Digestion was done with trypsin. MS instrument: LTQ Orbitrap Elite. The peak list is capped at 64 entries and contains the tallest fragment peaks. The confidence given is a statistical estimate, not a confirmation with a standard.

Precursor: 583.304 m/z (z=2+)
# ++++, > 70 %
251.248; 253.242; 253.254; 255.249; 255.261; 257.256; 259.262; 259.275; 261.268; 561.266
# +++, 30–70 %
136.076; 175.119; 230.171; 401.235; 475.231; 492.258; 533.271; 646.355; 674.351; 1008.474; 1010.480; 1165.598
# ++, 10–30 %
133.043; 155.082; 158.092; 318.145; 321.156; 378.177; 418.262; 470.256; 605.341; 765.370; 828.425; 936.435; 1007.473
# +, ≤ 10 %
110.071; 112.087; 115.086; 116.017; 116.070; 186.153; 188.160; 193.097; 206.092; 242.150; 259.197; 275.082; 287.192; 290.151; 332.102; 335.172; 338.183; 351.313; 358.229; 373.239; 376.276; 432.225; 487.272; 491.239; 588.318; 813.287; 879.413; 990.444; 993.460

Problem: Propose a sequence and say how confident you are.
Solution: (tmt)-GNC(cam)LPGYR
How sure: 99%

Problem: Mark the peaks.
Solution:
y1+ 175.12
y2+ 338.18
y4+ 492.26
y5+ 605.34
y6+ 765.37
y7+ 879.41
b1+ 287.19
b2+ 401.24
b3+ 561.27
b4+ 674.35
b6+ 828.43
y1-NH3+ 158.09
y2-NH3+ 321.16
y3-NH3+ 378.18
y4-NH3+ 475.23
y5-NH3+ 588.32
a1+ 259.20
a2+ 373.24
a3+ 533.27
a4+ 646.36
precursor+ 1165.60
PGY internal 318.15
immonium R-NH3 112.09
immonium C(cam) 133.04
immonium Y 136.08
tag ion 230.17

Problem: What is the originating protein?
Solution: Uncharacterized protein (MGAL_10B058600, A0A8B6F3H4), residues 1306 to 1313.

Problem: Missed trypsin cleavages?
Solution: Zero missed sites.

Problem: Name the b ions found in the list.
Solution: b1, b2, b3, b4 and b6.